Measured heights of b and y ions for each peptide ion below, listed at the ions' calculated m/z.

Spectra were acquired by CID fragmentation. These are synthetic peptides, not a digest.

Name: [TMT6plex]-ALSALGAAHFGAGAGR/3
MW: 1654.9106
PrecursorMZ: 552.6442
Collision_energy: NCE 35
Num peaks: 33
175.119 20 y1
232.140 10 y2
301.207 30 b1
303.178 20 y3
360.199 100 y4
386.696 500 y8²⁺
414.291 40 b2
422.215 100 y9²⁺
431.236 100 y5
457.733 40 y10²⁺
486.244 60 y11²⁺
488.258 999 y6
501.323 60 b3
511.303 919 b9²⁺
542.786 60 y12²⁺
572.361 290 b4
578.305 30 y13²⁺
584.837 450 b10²⁺
613.348 190 b11²⁺
635.326 979 y7
648.867 150 b12²⁺
677.377 80 b13²⁺
678.363 70 y15²⁺
685.445 160 b5
712.896 40 b14²⁺
741.407 90 b15²⁺
742.466 300 b6
772.385 380 y8
813.503 270 b7
843.422 80 y9
884.540 729 b8
914.459 20 y10
971.481 40 y11

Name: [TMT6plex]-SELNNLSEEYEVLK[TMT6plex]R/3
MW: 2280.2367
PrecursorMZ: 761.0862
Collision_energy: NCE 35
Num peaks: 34
317.202 96 b1
372.768 442 y4²⁺
437.290 38 y5²⁺
446.245 307 b2
518.821 922 y6²⁺
532.377 115 y2
559.329 173 b3
583.343 538 y7²⁺
645.461 135 y3
647.864 135 y8²⁺
673.372 269 b4
691.380 192 y9²⁺
744.529 135 y4
787.415 365 b5
804.943 135 y11²⁺
861.965 269 y12²⁺
873.572 192 y5
900.499 346 b6
918.507 615 y13²⁺
983.028 346 y14²⁺
987.531 96 b7
1036.635 154 y6
1054.070 999 b14²⁺
1116.573 230 b8
1165.678 58 y7
1245.616 327 b9
1294.720 38 y8
1381.752 58 y9
1408.679 38 b10
1494.837 38 y10
1537.722 115 b11
1608.879 38 y11
1636.790 19 b12
1749.874 38 b13

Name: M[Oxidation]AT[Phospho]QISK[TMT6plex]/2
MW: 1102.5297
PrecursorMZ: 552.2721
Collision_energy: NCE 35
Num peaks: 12
219.080 40 b2
352.729 10 y4²⁺
376.276 230 y1
400.094 80 b3
443.236 10 y5²⁺
463.308 999 y2
528.152 220 b4
576.392 300 y3
641.236 509 b5
704.450 110 y4
728.268 60 b6
885.464 30 y5

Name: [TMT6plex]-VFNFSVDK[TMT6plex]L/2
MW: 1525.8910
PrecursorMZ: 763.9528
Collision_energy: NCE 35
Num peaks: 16
329.239 200 b1
476.307 140 b2
489.360 999 y2
590.350 170 b3
599.837 40 y8²⁺
604.387 130 y3
698.405 929 b8²⁺
703.455 100 y4
737.418 370 b4
790.487 200 y5
824.450 90 b5
923.519 80 b6
937.556 130 y6
1038.546 819 b7
1051.599 170 y7
1198.667 340 y8